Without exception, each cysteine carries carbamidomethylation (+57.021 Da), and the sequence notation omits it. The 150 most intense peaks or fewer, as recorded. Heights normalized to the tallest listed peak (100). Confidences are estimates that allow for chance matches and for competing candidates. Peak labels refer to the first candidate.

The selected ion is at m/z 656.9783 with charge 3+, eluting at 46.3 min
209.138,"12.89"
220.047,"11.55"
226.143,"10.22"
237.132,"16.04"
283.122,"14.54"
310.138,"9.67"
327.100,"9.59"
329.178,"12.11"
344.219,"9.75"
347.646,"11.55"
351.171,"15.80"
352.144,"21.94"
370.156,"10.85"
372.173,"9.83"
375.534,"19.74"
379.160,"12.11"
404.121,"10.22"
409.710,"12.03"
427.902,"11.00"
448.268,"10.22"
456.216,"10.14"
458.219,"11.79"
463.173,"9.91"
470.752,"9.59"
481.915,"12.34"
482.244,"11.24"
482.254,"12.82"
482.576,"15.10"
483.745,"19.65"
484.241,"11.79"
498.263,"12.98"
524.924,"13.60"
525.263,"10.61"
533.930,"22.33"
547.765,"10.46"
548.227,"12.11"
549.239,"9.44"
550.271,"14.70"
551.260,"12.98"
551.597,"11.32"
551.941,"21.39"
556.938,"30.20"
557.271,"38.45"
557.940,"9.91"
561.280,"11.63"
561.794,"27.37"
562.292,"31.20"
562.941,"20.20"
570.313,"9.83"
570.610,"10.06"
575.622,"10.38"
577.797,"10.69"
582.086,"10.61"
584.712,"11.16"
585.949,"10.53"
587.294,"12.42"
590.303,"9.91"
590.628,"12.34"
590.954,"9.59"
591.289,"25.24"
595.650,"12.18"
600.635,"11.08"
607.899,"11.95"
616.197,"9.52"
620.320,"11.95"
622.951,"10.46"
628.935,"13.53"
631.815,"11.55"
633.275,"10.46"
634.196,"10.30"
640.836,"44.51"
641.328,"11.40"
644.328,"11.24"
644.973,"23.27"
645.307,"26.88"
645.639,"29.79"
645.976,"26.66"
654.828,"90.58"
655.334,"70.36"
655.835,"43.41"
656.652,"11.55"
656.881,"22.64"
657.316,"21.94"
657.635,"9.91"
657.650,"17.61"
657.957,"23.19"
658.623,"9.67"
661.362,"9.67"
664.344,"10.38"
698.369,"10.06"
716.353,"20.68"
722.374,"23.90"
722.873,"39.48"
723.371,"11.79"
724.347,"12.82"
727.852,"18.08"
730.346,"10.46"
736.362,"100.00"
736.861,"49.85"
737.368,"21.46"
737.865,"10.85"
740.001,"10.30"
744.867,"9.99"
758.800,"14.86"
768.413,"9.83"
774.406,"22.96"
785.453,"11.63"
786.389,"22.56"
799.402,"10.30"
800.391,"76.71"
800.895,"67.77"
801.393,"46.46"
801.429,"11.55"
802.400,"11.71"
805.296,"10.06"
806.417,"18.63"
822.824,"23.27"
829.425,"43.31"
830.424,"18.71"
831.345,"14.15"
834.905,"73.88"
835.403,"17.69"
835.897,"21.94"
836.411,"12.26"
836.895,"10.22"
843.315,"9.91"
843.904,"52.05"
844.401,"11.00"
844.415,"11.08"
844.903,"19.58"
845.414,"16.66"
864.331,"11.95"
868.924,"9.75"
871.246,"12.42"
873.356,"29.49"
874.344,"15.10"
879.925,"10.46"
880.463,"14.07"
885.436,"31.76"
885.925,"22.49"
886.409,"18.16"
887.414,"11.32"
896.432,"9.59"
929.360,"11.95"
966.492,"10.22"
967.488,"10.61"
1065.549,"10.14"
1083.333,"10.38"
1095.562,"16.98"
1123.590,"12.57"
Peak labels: 209.138 (a2), 237.132 (b2), 283.122 (y2), 351.171 (b3), 352.144 (y3-H2O), 370.156 (y3), 379.160 (internal YQS), 483.745 (b8++), 561.280 (b5-H2O), 561.794 (b10++), 562.292 (b10++ 13C), 654.828 (b11++), 655.334 (b11++ 13C), 655.835 (b11++ 13C2), 716.353 (b6), 727.852 (b12-NH3++), 736.362 (b12++), 736.861 (b12++ 13C), 737.368 (b12++ 13C2), 737.865 (b12++ 13C3), 800.391 (b13++), 800.895 (b13++ 13C), 801.393 (b13++ 13C2), 801.429 (a7), 829.425 (b7), 830.424 (b7 13C), 834.905 (b14-H2O++), 835.403 (b14-H2O++ 13C), 835.897 (b14-H2O++ 13C2), 843.904 (b14++), 844.401 (b14++ 13C), 844.903 (b14++ 13C2), 885.436 (b15-H2O++), 885.925 (b15-NH3++), 966.492 (b8), 967.488 (b8 13C), 1065.549 (b9)
Rank 1: HVNIDHLHVGWYQSTY
Certainty: near certain
Mass error: -7.5 ppm
Share of listed intensity explained: 42%
Bond coverage: 11 of 15
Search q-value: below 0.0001
Protein match: Eukaryotic translation initiation factor 3 subunit H (EIF3H, O15372)
Species: Homo sapiens
Residues whose order the peaks leave open: H1-V2, I4-H6, T15-Y16

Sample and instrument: The sample was sourced from Homo sapiens. The sample: material: esophagogastric junction tissue. The sample was digested using trypsin. The data come from autoflex.